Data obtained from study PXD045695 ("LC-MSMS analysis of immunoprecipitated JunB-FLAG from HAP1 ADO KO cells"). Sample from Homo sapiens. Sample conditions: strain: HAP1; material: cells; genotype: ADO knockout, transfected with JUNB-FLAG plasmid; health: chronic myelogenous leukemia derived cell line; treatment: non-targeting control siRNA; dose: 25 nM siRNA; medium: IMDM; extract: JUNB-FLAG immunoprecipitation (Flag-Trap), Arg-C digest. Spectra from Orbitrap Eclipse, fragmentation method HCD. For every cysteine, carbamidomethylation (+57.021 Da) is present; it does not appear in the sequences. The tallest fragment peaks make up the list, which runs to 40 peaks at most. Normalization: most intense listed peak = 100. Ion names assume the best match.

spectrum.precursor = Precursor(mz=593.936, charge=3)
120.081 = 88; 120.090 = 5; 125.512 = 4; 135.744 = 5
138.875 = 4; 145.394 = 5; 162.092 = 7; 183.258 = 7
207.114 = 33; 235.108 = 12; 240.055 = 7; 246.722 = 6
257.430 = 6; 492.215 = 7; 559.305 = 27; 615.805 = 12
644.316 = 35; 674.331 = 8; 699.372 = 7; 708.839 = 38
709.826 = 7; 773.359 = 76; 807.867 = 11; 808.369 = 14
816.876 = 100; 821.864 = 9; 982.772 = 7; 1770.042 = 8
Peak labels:
Imm-F	120.081
a2	207.114
b2	235.108
y4	559.305
y10++	615.805
y11++	644.316
y5	674.331
y12++	708.839
y13++	773.359
y14-H2O++	807.867
y14-NH3++	808.369
y14++	816.876
Best candidate: FSEEGPRSTDDTWPR, probability 0.99
Calculated monoisotopic mass: 1778.7860 Da; Explained intensity: 81%; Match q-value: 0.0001